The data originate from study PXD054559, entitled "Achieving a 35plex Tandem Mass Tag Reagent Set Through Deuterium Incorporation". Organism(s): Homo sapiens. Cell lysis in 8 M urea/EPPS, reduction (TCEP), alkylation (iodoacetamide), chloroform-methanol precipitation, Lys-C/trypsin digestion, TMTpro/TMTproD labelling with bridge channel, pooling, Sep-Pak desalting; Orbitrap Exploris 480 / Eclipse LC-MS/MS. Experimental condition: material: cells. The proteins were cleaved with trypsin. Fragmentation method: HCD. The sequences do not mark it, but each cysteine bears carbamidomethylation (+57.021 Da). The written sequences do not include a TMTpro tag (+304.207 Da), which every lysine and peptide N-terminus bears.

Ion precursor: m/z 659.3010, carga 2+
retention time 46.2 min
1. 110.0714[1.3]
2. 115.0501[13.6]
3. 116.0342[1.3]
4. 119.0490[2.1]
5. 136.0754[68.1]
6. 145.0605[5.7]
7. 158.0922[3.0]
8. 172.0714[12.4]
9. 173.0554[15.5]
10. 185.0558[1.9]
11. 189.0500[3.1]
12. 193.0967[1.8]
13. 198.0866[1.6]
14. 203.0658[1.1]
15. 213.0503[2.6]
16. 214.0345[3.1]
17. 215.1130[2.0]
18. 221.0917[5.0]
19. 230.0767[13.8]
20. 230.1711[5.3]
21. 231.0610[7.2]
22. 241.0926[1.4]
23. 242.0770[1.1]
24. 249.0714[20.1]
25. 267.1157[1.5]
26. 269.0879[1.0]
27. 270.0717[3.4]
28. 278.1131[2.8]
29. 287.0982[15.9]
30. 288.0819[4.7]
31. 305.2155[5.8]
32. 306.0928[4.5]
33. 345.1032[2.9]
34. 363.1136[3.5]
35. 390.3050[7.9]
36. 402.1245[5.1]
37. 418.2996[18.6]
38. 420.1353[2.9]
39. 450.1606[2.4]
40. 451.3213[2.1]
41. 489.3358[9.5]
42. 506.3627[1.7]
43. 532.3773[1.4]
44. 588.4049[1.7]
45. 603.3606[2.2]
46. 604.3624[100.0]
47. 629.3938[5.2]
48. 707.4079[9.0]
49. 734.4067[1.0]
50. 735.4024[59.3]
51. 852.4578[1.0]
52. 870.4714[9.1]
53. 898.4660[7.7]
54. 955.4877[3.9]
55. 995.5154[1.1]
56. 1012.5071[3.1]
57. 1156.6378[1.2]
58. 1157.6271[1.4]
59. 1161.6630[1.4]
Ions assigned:
- internal GG, 115.0501
- y1-H2O, 116.0342
- immonium Y, 136.0754
- internal GD-CO, 145.0605
- internal GGG, 172.0714
- internal GD, 173.0554
- internal YG-CO, 193.0967
- internal YG, 221.0917
- internal GGD, 230.0767
- y2-H2O, 231.0610
- y2, 249.0714
- internal YGG, 278.1131
- internal GGGD, 287.0982
- y3-H2O, 288.0819
- cleaved tag, 305.2155
- y3, 306.0928
- y4-H2O, 345.1032
- y4, 363.1136
- a1, 390.3050
- y5-H2O, 402.1245
- b1, 418.2996
- y5, 420.1353
- b2, 489.3358
- b3, 604.3624
- a4, 707.4079
- b4, 735.4024
- a5, 870.4714
- b5, 898.4660
- b6, 955.4877
- b7, 1012.5071
Proposed sequence: LADMYGGGDD (99%)
Modified residues: only the fixed ones; Chemical formula: C49[13C]7H85N11[15N]2O21S; Calculated mass: 1316.5879 Da; Share of listed intensity explained: 88%; Bond coverage: 8 of 9; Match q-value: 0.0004; Protein match: Cadherin-2 (CDH2, P19022); Position in protein: 897-906; Protein's organism: Homo sapiens; Precursor neutral mass: 1316.587 Da